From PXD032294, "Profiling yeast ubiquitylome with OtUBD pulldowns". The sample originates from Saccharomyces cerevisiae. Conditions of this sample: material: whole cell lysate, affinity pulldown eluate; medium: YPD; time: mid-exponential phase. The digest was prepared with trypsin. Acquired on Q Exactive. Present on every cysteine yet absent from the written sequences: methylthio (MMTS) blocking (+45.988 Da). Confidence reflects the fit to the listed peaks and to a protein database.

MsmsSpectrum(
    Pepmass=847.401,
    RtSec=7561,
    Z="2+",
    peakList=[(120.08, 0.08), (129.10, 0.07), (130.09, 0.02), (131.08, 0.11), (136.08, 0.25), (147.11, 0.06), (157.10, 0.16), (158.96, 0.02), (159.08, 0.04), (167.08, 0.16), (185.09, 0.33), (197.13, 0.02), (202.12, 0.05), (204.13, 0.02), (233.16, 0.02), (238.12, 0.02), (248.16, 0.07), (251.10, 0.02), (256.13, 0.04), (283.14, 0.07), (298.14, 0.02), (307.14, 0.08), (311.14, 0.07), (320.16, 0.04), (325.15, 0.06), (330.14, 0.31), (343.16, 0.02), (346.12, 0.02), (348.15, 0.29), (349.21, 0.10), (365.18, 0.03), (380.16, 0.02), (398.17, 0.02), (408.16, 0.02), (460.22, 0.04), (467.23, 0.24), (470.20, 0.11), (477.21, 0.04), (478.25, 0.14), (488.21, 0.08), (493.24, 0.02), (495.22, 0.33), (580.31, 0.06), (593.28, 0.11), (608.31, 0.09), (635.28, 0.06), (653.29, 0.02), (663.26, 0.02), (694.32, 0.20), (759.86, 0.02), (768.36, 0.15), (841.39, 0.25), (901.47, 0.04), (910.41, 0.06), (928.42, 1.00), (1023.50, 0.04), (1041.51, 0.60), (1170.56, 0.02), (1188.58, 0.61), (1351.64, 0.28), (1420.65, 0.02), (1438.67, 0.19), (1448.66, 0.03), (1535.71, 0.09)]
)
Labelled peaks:
147.11	y1+
248.16	y2+
349.21	y3+
478.25	y4+
593.28	y5+
694.32	y6+
841.39	y7+
928.42	y8+
1041.51	y9+
1188.58	y10+
1351.64	y11+
1438.67	y12+
1535.71	y13+
768.36	y13++
159.08	b2+
256.13	b3+
343.16	b4+
653.29	b6+
129.10	y1-H2O+
130.09	y1-NH3+
910.41	y8-H2O+
1023.50	y9-H2O+
1170.56	y10-H2O+
1420.65	y12-H2O+
238.12	b3-H2O+
325.15	b4-H2O+
488.21	b5-H2O+
635.28	b6-H2O+
131.08	a2+
157.10	int. PS-CO
167.08	int. PS-H2O
185.09	int. PS
251.10	int. SY
283.14	int. YF-CO
311.14	int. YF
330.14	int. PSY-H2O
346.12	int. TDE
348.15	int. PSY
380.16	int. SYF-H2O
398.17	int. SYF
495.22	int. PSYF
608.31	int. PSYFI
120.08	imm(F)
136.08	imm(Y)
Sequence: SAPSYFISFTDETTK
Probability: 99%
Theoretical neutral mass: 1692.7883 Da | Bonds covered: 13 of 14